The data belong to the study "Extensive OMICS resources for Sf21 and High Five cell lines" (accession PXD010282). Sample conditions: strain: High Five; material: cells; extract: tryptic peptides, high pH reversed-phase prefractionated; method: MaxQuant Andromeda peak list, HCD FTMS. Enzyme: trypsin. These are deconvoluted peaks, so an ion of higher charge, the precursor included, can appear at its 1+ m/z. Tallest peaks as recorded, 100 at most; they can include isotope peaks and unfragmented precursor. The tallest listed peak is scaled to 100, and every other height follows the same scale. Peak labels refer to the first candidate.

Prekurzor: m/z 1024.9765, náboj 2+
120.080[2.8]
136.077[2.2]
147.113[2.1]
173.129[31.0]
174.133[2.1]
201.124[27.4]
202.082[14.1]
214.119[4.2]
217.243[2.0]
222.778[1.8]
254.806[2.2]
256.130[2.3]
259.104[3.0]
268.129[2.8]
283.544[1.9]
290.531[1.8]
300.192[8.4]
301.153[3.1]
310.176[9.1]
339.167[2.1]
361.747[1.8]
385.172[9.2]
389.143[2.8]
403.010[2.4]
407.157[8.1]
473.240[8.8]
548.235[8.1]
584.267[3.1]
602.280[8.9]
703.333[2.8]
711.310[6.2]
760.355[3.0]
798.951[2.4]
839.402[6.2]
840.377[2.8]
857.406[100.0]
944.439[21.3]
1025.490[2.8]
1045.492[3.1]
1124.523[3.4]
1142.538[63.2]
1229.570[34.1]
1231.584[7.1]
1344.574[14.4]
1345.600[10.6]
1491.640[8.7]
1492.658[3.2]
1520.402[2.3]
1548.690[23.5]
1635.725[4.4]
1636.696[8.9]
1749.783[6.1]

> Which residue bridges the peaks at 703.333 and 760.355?
Taking the difference yields 57.022, in agreement with glycine (G), residue mass 57.021.

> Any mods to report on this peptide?
No, none.

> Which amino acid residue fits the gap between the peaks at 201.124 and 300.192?
Observed 99.068, residue mass 99.068, matched to valine (V).

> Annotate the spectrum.
147.11 -> y1 +K; 310.18 -> y2 +Y; 473.24 -> y3 +Y; 602.28 -> y4 +E; 703.33 -> y5 +T; 760.36 -> y6 +G; 857.41 -> y7 +P; 944.44 -> y8 +S; 1045.49 -> y9 +T; 1142.54 -> y10 +P; 1229.57 -> y11 +S; 1548.69 -> y14 +GFD; 1635.73 -> y15 +S; 1749.78 -> y16 +N; 201.12 -> b2 +SI; 300.19 -> b3 +V; 584.27 -> y4-H2O; 839.40 -> y7-H2O; 840.38 -> y7-NH3; 1124.52 -> y10-H2O; 173.13 -> a2; 202.08 -> internal NS; 214.12 -> internal VN; 256.13 -> internal PGT; 259.10 -> internal NSG; 301.15 -> internal VNS; 385.17 -> internal PGTE; 407.16 -> internal SGFD; 548.24 -> internal PGTEY; 120.08 -> imm F; 136.08 -> imm Y; 174.13 -> a2 M+1

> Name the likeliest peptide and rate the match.
SIVNSGFDSPTSPGTEYYK, near certain